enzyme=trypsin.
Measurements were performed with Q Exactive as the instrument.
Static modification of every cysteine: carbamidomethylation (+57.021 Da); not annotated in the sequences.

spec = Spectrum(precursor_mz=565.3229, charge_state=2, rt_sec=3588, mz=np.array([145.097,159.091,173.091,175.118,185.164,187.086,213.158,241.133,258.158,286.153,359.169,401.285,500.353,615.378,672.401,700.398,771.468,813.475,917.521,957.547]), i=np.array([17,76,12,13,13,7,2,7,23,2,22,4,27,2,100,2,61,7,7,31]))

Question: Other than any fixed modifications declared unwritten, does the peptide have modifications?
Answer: No modifications to list.

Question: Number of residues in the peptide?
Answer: The peptide has 10 residues.

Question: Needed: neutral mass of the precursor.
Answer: 1128.631 Da. Working: subtract the proton mass 1.00728 from the m/z, then multiply by 2.

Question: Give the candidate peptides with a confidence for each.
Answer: TAWVGDVLIR, 99%

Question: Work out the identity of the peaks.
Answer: 672.401 [y6], 159.091 [immonium W], 771.468 [y7], 957.547 [y8], 500.353 [y4], 258.158 [int(WV-CO)], 359.169 [b3], 145.097 [a2], 175.118 [y1], 185.164 [int(VL-CO)], 173.091 [b2], 401.285 [y3], 615.378 [y5], 286.153 [int(WV)], 213.158 [int(VL)]

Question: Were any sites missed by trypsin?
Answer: None present.

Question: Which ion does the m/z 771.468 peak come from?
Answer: Identity of m/z 771.468: y7 - the last 7 residues (VGDVLIR), charge 1+.

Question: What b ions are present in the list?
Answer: b2 and b3.